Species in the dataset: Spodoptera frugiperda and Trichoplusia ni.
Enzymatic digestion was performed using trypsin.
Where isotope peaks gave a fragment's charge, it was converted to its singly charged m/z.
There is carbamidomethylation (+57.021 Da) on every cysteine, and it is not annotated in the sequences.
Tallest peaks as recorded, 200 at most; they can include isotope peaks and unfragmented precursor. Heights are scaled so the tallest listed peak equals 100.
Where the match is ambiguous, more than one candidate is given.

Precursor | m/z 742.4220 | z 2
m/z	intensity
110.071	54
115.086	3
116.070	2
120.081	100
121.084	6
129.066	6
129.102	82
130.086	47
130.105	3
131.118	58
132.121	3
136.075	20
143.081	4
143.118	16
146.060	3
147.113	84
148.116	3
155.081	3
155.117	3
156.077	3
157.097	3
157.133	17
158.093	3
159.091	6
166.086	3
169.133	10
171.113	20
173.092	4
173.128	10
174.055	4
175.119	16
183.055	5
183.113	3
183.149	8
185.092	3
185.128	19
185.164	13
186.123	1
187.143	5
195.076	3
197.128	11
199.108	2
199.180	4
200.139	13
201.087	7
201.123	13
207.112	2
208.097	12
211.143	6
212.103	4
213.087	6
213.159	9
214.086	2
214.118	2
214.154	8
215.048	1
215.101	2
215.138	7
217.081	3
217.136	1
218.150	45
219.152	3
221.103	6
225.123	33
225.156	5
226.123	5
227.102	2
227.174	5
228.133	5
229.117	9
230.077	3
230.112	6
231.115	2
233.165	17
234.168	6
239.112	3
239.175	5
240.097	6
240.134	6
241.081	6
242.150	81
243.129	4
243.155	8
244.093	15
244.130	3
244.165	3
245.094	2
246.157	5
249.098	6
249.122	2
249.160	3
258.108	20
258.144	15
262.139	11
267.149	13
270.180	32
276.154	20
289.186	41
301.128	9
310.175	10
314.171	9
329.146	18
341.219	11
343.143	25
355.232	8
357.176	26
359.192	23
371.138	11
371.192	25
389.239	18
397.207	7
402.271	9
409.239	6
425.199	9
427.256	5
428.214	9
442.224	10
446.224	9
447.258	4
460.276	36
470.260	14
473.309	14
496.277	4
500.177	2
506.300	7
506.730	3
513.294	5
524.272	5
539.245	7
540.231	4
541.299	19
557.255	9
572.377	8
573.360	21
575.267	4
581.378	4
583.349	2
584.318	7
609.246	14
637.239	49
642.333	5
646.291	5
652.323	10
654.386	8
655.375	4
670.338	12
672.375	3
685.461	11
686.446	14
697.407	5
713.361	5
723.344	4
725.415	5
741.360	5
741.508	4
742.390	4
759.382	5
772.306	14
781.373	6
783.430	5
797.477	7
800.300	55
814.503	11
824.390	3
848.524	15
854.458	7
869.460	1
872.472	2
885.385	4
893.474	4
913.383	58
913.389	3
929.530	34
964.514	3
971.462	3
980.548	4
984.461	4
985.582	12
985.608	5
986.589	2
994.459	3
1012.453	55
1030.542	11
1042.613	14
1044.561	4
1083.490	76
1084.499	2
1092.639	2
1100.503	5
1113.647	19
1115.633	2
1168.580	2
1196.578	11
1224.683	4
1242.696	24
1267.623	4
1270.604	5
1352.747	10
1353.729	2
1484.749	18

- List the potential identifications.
  IQEAIDQLLALEK
P(correct): 99%
Other possibilities: -

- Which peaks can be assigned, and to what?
  129.102 y1-H2O, 130.086 y1-NH3, 130.105 y1-H2O 13C, 147.113 y1, 148.116 y1 13C, 214.154 a2, 225.123 b2-NH3, 242.150 b2, 243.155 b2 13C, 258.144 y2-H2O, 276.154 y2, 314.171 EAI internal, 329.146 QEA internal, 355.232 QLL internal, 357.176 IDQ internal, 371.192 b3, 389.239 y3, 425.199 b4-NH3, 427.256 LALE internal, 428.214 AIDQ internal, 442.224 b4, 460.276 y4, 470.260 IDQL internal, 513.294 y9-NH3++, 573.360 y5, 652.323 b6-H2O, 670.338 b6, 686.446 y6, 781.373 b7-NH3, 797.477 y7-NH3, 814.503 y7, 893.474 b8-H2O, 929.530 y8, 1042.613 y9, 1113.647 y10, 1224.683 y11-H2O, 1242.696 y11, 1352.747 y12-H2O, 1353.729 y12-NH3

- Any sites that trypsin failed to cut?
  None present.

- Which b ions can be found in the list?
  b2, b3, b4 and b6.

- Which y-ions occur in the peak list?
  y1, y2, y3, y4, y5, y6, y7, y8, y9, y10 and y11.

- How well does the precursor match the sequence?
  Computed m/z 742.4220, giving +0.1 ppm error.